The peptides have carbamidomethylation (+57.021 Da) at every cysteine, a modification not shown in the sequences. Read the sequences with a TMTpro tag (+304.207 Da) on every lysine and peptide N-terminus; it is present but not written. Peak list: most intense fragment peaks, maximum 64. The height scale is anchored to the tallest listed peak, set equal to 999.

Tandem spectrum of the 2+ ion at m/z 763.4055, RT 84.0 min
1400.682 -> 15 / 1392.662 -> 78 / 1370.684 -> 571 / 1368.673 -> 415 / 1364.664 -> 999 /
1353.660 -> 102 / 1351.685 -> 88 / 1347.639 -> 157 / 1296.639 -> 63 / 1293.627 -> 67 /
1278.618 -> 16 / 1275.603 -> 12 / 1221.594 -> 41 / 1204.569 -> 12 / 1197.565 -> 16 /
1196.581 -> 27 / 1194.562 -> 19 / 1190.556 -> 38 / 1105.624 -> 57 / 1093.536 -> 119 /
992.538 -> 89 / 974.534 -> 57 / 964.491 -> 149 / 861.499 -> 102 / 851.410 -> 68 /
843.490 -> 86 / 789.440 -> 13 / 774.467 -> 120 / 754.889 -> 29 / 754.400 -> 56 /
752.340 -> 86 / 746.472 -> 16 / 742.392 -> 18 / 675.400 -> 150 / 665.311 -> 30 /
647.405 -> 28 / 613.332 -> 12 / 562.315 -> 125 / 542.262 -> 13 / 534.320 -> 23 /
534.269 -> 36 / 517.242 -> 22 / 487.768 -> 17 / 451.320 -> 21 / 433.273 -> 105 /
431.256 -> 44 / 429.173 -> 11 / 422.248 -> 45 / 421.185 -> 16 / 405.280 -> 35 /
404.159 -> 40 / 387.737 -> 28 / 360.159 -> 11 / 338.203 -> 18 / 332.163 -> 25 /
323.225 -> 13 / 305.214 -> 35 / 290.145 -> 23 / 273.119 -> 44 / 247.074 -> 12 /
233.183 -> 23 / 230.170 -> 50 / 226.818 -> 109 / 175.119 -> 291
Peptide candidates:
- QELVSMLMDR - 99%
PTMs: only the fixed ones
Chemical formula: C58[13C]7H113N15[15N]2O20S2
Calculated monoisotopic mass: 1524.7965 Da
Backbone bonds with an ion: 9 of 9
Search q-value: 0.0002
Precursor neutral mass: 1524.796 Da
Stretches of unproven order: none
Fragment ions: y1 (175.119); y2-NH3 (273.119); y2 (290.145); whole tag (305.214); internal-SML (332.163); internal-LMD (360.159); y3-NH3 (404.159); a1 (405.280); y3 (421.185); b1 (433.273); y4-NH3 (517.242); y4 (534.269); a2 (534.320); b2 (562.315); a3 (647.405); y5 (665.311); b3 (675.400); a4 (746.472); y6 (752.340); parent-H2O^2 (754.400); parent-NH3^2 (754.889); b4 (774.467); b5-H2O (843.490); y7 (851.410); b5 (861.499); y8 (964.491); b6-H2O (974.534); b6 (992.538); y9 (1093.536); b7 (1105.624); b9 (1351.685)

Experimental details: The enzyme used for digestion was trypsin. Acquisition instrument: Orbitrap Fusion Lumos.